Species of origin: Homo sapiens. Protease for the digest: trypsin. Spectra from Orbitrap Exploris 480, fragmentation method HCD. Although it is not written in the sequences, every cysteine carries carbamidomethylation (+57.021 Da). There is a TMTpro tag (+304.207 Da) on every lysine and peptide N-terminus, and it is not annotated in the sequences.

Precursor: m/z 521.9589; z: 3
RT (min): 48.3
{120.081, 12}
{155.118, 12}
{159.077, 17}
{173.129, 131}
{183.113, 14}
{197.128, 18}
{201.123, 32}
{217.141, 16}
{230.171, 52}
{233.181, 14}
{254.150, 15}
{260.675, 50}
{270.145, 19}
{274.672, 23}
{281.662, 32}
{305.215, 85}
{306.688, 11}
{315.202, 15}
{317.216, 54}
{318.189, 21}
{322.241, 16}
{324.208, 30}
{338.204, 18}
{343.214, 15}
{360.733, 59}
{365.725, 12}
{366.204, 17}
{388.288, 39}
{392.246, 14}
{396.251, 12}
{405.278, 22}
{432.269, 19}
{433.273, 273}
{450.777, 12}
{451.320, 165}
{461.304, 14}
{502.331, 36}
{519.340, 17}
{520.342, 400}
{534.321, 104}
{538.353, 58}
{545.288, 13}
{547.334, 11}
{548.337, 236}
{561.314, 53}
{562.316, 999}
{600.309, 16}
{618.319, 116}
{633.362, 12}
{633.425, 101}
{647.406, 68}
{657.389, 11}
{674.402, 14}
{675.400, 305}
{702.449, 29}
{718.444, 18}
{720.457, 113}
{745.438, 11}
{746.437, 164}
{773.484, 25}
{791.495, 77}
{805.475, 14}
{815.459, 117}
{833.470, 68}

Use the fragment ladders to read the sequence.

Precursor m/z 521.9589, charge 3+, neutral mass 1562.855 Da.

Start at 1.007 (a proton) and follow the b series from the N-terminus:
b1 433.273: +432.266 = Q with the terminal +304.21
b2 562.316: +129.043 = E
b3 675.400: +113.084 = L/I
b4 746.437: +71.037 = A
b5 833.470: +87.033 = S
Going from the last b ion to the whole peptide (MH+ minus water): 712.38 = a stretch of undetermined residues

The steps fix QELAS(712.38 Da), where a mass stands for residues that they leave open. L = Leu or Ile.

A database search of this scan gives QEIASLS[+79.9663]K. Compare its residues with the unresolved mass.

712.38: LS[+79.9663]K[+304.2071], 712.385 by calculation
Whole peptide: calculated 1562.857 Da, measured 1562.855.

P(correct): 99%
Identified fragments:
- 159.077: AS internal
- 173.129: SL-CO internal
- 183.113: SL-H2O internal
- 201.123: SL internal
- 260.675: y2-H3PO4²⁺
- 305.215: cleaved tag
- 317.216: y3-H3PO4²⁺
- 360.733: y4-H3PO4²⁺
- 366.204: y3²⁺
- 396.251: y5-H3PO4²⁺
- 405.278: a1
- 433.273: b1
- 451.320: y1
- 520.342: y2-H3PO4
- 534.321: a2
- 545.288: b2-NH3
- 562.316: b2
- 600.309: y2-H2O
- 618.319: y2
- 633.425: y3-H3PO4
- 647.406: a3
- 657.389: b3-H2O
- 675.400: b3
- 718.444: a4
- 720.457: y4-H3PO4
- 746.437: b4
- 791.495: y5-H3PO4
- 805.475: a5
- 815.459: b5-H2O
- 833.470: b5